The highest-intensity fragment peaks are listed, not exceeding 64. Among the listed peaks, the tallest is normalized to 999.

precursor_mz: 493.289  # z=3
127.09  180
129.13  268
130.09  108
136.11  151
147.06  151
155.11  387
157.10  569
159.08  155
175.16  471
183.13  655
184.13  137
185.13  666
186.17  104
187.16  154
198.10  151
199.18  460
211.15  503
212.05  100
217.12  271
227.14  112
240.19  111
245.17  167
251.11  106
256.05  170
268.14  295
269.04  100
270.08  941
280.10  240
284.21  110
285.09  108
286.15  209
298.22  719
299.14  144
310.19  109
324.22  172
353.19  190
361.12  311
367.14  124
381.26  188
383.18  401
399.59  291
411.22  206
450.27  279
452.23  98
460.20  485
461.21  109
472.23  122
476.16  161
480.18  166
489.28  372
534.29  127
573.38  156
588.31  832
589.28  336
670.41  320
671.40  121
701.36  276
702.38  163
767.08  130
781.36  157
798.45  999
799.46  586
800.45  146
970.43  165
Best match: SPLIPGDPIVWRK (prob. 99%)
Modified residues: none | Elemental formula: C70H112N18O17 | Bond coverage: 9 of 12 | Species: Escherichia coli | Measured neutral mass: 1476.845 Da | Residues the ladder does not order: S1-P2, G6-D7, W11-R12
Annotation:
- 147.06: y1
- 489.28: y3
- 245.17: y3++
- 588.31: y4
- 701.36: y5
- 798.45: y6
- 970.43: y8
- 534.29: y9++
- 185.13: b2
- 298.22: b3
- 411.22: b4
- 286.15: y2-NH3
- 472.23: y3-NH3
- 280.10: b3-H2O
- 157.10: a2
- 270.08: a3
- 159.08: imm. W
- 589.28: y4 isotope
- 702.38: y5 isotope
- 799.46: y6 isotope

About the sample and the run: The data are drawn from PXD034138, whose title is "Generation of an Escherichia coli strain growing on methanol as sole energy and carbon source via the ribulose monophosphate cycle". This sample is of Escherichia coli origin. The sample: material: cells. Digest: trypsin. The data come from Orbitrap Fusion Lumos. The fragment scans are low resolution (about ±0.5 m/z).